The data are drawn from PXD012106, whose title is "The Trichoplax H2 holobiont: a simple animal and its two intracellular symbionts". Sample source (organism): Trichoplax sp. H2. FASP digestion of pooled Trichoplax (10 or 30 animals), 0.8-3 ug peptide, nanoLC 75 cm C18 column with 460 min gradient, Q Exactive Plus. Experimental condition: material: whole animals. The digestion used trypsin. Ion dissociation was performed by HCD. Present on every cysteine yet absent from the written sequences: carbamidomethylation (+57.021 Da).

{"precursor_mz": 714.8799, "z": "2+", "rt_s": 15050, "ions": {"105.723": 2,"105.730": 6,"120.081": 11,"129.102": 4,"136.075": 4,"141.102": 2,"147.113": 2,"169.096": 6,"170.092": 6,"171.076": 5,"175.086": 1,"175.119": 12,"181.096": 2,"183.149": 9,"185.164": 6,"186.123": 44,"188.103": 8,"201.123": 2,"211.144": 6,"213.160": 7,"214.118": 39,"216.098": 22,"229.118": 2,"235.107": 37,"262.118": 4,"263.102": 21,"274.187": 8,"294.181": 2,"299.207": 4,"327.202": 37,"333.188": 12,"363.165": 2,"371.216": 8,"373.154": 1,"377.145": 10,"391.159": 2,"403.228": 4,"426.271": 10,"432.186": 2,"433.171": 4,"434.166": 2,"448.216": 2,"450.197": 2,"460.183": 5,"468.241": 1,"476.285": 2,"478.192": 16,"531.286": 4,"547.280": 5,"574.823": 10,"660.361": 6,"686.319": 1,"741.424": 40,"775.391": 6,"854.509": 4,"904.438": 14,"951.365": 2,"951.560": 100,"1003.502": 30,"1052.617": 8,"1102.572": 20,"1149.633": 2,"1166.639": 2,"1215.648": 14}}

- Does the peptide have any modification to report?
  No modifications to list.

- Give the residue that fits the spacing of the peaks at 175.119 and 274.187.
  The spacing of 99.068 matches valine (V), whose residue mass is 99.068.

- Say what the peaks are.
  951.560 y8, 741.424 y6, 235.107 a2, 216.098 int NT, 263.102 b2, 478.192 b4, 175.119 y1, 120.081 immonium F, 377.145 b3, 574.823 y10-H2O 2+, 183.149 int PL-CO, 188.103 int NT-CO, 274.187 y2, 1052.617 y9, 371.216 y6 2+, 211.144 int PL, 460.183 b4-H2O, 854.509 y7, 403.228 y3, 531.286 y4, 262.118 int FN, 476.285 y8 2+, 450.197 a4, 201.123 int EV-CO, 229.118 int EV, 1149.633 y10-NH3, 363.165 int FNT, 468.241 int PIQE

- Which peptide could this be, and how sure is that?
  DFNTPLPIQEVR
Assignment confidence: 99%

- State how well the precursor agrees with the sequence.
  Taking 714.8777 as the calculated m/z, the error equals +3.1 ppm.

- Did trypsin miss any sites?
  No.

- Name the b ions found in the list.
  b2, b3 and b4.

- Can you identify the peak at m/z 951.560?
  That peak, m/z 951.560, is y8: the last 8 residues (PLPIQEVR), charge 1+.